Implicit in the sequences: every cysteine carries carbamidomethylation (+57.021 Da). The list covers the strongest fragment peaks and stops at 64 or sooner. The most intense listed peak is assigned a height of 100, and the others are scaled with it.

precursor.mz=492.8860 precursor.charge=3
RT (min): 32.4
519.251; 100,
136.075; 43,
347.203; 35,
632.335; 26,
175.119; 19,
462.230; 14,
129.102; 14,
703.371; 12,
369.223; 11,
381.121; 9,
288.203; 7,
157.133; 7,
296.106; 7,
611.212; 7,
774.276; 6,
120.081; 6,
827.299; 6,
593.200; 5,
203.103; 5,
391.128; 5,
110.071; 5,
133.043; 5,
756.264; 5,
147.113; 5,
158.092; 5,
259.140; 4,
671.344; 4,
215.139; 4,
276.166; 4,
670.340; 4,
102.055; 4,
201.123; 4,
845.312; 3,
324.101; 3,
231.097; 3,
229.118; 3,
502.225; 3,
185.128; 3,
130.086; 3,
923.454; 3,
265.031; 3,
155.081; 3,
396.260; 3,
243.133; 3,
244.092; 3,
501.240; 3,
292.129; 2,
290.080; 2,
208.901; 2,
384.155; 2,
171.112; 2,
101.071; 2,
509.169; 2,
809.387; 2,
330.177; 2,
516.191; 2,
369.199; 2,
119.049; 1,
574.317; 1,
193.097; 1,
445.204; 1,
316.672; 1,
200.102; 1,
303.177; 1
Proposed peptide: TECYGYALGDATR
Match confidence: 99%
Could also be: none close
PTMs: only the fixed ones | Chemical formula: C62H93N17O23S | Monoisotopic mass: 1475.6351 Da | Intensity explained: 79% | Backbone bonds with an ion: 11 of 12 | Protein: Serine/threonine-protein phosphatase 5 (PPP5C, P53041) | Residues: 75-87 | Organism: Homo sapiens | Precursor neutral mass: 1475.636 Da | Residues the ladder does not order: T1-E2
Assigned peaks: immonium E 102.055, immonium C(cam) 133.043, immonium Y 136.075, internal AL-CO 157.133, y1-NH3 158.092, internal LG 171.112, y1 175.119, internal AL 185.128, a2 203.103, b2 231.097, internal GDA 244.092, y2-NH3 259.140, y2 276.166, internal EC 290.080, internal GYA 292.129, internal CY-CO 296.106, y6 2+ 316.672, internal CY 324.101, y3-NH3 330.177, y3 347.203, internal CYG 381.121, internal YGY 384.155, b3 391.128, y4-NH3 445.204, y4 462.230, y5-H2O 501.240, y5-NH3 502.225, y5 519.251, b5-H2O 593.200, b5 611.212, y6 632.335, y7 703.371, b6-H2O 756.264, b6 774.276, b7-H2O 827.299, b7 845.312, y9 923.454

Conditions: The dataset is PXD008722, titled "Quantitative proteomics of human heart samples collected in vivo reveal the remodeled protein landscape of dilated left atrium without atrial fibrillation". The sample derives from Homo sapiens. Proteins were subjected to digestion with trypsin. For these measurements the instrument was Q Exactive and fragmentation was done by HCD.